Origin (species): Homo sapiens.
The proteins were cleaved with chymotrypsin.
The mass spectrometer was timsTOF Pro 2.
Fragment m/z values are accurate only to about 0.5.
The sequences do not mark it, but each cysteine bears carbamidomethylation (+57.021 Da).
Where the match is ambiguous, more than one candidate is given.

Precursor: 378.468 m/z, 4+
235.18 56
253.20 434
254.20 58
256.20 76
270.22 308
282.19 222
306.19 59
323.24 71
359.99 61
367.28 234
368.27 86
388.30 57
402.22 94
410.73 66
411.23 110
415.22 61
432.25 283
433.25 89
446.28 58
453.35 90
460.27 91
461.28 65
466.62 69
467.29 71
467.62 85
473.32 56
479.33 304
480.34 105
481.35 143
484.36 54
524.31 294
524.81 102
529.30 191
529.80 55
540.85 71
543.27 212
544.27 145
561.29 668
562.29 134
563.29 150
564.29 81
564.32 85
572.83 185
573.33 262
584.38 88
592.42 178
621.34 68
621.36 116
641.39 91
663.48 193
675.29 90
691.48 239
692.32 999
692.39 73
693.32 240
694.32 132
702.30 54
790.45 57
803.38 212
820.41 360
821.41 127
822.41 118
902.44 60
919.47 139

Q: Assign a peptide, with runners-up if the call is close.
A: LRPPKVKMEQRE
Confidence: 99%

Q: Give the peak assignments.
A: y3 = 432.25; y4 = 561.29; y5 = 692.32; y6 = 820.41; y6 2+ = 410.73; y7 = 919.47; y7 2+ = 460.27; y8 2+ = 524.31; y9 2+ = 572.83; y10 2+ = 621.36; b2 = 270.22; b3 = 367.28; b5 = 592.42; b6 = 691.48; y3-NH3 = 415.22; y4-H2O = 543.27; y5-NH3 = 675.29; y6-NH3 = 803.38; y7-NH3 = 902.44; b2-NH3 = 253.20; b4-H2O = 446.28; y3 isotope = 433.25; y4 isotope = 562.29; y6 isotope = 821.41